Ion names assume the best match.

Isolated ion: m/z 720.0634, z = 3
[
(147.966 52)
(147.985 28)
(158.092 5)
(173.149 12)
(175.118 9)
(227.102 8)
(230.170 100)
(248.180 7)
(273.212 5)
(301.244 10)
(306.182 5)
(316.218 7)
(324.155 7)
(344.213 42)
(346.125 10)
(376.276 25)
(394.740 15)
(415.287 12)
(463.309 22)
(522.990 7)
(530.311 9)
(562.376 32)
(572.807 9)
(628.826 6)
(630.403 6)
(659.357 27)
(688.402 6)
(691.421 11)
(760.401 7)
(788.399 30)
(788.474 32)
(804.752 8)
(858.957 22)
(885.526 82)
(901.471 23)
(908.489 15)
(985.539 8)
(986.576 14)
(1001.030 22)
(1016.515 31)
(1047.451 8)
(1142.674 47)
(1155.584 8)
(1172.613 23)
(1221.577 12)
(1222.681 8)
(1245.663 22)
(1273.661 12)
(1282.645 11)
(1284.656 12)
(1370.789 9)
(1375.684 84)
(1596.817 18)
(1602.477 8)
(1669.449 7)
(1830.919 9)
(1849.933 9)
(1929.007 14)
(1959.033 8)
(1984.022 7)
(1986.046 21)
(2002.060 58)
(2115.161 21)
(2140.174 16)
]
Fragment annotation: y1 +K[TMT6plex] = 376.276, y2 +S = 463.309, y3 +V = 562.376, y4 +E = 691.421, y5 +P = 788.474, y5^2 = 394.740, y6 +P = 885.526, y7 +T = 986.576, y8 +R = 1142.674, y10 +LD = 1370.789, b1 +[TMT6plex]-N = 344.213, b3 +VS = 530.311, b4 +E = 659.357, b5 +E = 788.399, b7 +LD = 1016.515, b8 +R = 1172.613, b9 +T = 1273.661, b12 +PPE = 1596.817, b8-17 = 1155.584, b9-17^2 = 628.826, a1 = 316.218, a2 = 415.287, a5 = 760.401, a9 = 1245.663, internal PE = 227.102, internal PPE = 324.155, internal SEE = 346.125, cleaved tag = 230.170
Hits: {"[TMT6plex]-NVSEELDRTPPEVSK[TMT6plex]": 0.99}
Calculated mass: 2157.1683 Da
Precursor mass error: +0.0 ppm
From protein: Splicing factor 3B subunit 3 (SF3B3, A0A8C0SSU9)
Residues: 1192-1206
Taxon: Canis lupus

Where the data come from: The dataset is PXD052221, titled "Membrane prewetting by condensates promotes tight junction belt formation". The material is from Canis lupus familiaris. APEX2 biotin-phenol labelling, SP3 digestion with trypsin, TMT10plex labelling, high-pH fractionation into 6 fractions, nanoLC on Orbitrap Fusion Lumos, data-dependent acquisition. Experimental condition: strain: MDCK-II. Proteins were cut into peptides with trypsin. The spectra were recorded on Orbitrap Fusion Lumos.